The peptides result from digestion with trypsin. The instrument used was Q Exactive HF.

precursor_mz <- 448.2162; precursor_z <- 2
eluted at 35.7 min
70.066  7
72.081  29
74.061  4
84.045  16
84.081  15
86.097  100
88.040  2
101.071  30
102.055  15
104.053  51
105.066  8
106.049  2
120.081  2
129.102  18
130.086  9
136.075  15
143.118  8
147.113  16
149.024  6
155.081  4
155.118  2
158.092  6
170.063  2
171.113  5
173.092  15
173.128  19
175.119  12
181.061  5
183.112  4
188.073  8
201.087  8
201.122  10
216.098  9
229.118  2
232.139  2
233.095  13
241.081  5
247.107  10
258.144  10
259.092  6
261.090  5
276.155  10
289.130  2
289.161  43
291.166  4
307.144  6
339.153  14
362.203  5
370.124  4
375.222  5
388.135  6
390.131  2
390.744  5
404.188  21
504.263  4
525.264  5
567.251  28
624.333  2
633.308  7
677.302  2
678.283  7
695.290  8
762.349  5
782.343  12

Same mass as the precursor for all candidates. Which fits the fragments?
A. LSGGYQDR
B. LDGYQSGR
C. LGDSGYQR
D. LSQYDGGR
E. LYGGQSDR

LSQYDGGR, candidate D. Count the b and y ions that match: 4 for A, 4 for B, 3 for C, 7 for D and 2 for E.

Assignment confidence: high, 99%
What each peak is: immonium Q-NH3 at 84.045 | immonium L/I at 86.097 | immonium D at 88.040 | immonium Q at 101.071 | immonium Y at 136.075 | y1-NH3+ at 158.092 | a2+ at 173.128 | y1+ at 175.119 | b2-H2O+ at 183.112 | b2+ at 201.122 | int SQ at 216.098 | y2+ at 232.139 | y3+ at 289.161 | y6-H2O++ at 339.153 | y4+ at 404.188 | y5+ at 567.251 | y6-H2O+ at 677.302 | y6-NH3+ at 678.283 | y7+ at 782.343
Apparently also in the isolation window: AEAVYAGSK, 2+, precursor 448.23. Ions: y1+ at 147.113 | b2+ at 201.087 | y3+ at 291.166 | y4+ at 362.203 | y5+ at 525.264 | y6+ at 624.333